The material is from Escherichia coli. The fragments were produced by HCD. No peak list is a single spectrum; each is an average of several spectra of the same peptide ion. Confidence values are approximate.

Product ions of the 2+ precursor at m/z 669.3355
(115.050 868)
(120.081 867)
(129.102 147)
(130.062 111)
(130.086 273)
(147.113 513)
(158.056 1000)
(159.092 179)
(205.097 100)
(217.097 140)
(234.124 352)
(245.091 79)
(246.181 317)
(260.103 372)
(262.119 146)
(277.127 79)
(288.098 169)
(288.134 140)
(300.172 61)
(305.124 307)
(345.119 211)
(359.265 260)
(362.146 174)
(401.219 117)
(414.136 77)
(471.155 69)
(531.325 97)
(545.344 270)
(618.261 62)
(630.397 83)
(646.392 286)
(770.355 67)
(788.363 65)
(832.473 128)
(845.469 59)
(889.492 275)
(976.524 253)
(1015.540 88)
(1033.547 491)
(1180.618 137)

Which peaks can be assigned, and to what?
[(120.08, "F immonium"), (129.10, "y1-H2O"), (130.06, "a1"), (130.09, "y1-NH3"), (147.11, "y1"), (158.06, "b1"), (159.09, "W immonium"), (205.10, "int FG"), (246.18, "y2"), (277.13, "a2"), (288.10, "b2-NH3"), (288.13, "int WT"), (300.17, "int WL"), (305.12, "b2"), (345.12, "b3-NH3"), (359.27, "y3"), (362.15, "b3"), (401.22, "int TWL"), (545.34, "y4"), (646.39, "y5"), (832.47, "y6"), (889.49, "y7"), (976.52, "y8"), (1015.54, "y9-H2O"), (1033.55, "y9"), (1180.62, "y10")]

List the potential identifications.
[Carbamyl]-NFGSGWTWLVK (confidence 0.99)